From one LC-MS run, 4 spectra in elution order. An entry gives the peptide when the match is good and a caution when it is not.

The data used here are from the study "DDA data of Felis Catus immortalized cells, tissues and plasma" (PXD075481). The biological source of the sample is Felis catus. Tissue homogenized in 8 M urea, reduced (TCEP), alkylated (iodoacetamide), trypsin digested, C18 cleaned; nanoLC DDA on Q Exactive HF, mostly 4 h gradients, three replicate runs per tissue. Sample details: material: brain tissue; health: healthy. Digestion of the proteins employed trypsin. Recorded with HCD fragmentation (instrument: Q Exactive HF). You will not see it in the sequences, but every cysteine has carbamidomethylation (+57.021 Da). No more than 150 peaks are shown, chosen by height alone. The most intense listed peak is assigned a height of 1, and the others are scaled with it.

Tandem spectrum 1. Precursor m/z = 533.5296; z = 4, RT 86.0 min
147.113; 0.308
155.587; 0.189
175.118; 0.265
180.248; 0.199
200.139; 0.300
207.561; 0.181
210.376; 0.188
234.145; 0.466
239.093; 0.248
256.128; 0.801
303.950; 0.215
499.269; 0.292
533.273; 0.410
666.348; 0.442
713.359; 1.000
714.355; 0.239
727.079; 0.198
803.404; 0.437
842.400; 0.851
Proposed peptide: NLRDVDEVSSVLHTSIMSK via the M+1 peak
How sure: 90%
Molecular formula: C89H152N26O32S | Order taken from the database: N1-D6, V8-L12, T14-M17
Ion assignments: 713.36 [b6] | 842.40 [b7] | 234.15 [y2] | 666.35 [y6] | 803.40 [y7] | 533.27 [parent^4+] | 147.11 [y1] | 200.14 [a2]

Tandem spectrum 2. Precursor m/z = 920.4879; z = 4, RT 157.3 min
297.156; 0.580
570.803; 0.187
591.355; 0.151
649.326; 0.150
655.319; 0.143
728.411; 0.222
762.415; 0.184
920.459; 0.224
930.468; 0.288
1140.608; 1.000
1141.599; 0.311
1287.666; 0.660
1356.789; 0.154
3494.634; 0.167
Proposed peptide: NLSIEDPVEAIHVGSLIAAQGYIFPISDHVLTMK via the M+1 peak
How sure: 55%
Ion assignments: 1140.61 [y10] | 1287.67 [y11] | 297.16 [b3-H2O] | 930.47 [y8] | 728.41 [y6] | 570.80 [y10^2+] | 591.36 [y5] | 649.33 [int(PISDHV)]

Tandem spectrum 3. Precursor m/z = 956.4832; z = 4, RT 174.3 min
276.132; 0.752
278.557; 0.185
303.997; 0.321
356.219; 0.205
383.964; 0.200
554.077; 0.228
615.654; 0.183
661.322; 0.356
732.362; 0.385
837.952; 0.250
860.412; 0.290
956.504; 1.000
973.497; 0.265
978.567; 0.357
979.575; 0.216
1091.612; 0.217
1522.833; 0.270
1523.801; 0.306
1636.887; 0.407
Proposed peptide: ELIVDAEDTWIRLEGLSESTDYTVLLQAAQDTAR via the M+1 peak
How sure: 60%
Ion assignments: 732.36 [y7] | 661.32 [y6] | 860.41 [y8] | 973.50 [y9] | 356.22 [b3]

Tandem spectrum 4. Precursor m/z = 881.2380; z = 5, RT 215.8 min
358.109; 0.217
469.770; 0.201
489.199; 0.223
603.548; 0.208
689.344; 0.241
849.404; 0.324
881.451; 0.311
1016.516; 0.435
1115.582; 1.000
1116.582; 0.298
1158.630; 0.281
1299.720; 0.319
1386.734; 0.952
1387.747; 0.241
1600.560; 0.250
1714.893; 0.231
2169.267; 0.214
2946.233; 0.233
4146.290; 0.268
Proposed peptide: FDESKEIAESSMFNLLEMDIEQVSQLSALVQAQLEYHK via the M+2 peak
How sure: 50%
Close rivals: FDESKEIAESSMFN(deam)LLEMDIEQVSQLSALVQAQLEYHK via the M+1 peak (prob. 5%)
Ion assignments (first sequence): 1115.58 [y9] | 1386.73 [y12] | 1016.52 [y8] | 849.40 [b7] | 1299.72 [y11] | 1116.58 [y9 isotope] | 1387.75 [y12 isotope] | 1714.89 [y15] | 489.20 [int(LEMD)]